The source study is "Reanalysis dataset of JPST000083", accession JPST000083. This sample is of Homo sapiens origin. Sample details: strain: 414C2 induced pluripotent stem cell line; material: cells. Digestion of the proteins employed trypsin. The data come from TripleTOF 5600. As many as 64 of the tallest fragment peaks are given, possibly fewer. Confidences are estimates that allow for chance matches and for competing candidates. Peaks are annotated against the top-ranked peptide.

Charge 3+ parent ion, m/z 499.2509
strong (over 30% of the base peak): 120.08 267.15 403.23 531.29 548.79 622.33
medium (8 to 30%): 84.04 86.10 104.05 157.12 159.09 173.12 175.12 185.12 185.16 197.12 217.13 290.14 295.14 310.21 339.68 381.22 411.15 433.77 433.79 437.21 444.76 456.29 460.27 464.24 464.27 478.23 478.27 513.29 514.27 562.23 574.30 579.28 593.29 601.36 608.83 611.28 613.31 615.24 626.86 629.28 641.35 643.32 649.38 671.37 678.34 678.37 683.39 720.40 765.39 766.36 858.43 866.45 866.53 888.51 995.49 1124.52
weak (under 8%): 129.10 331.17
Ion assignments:
678.34,y6
339.68,y6(2+)
765.39,y7
478.23,b4
574.30,b10(2+)
331.17,y3-18
86.10,imm(L/I)
ID: QYVSRPSSLESSR, highly likely
PTMs: none
Theoretical neutral mass: 1494.7427 Da
Protein match: Protein Daple (CCDC88C, Q9P219)
Protein positions: 1565-1577
Taxon: Homo sapiens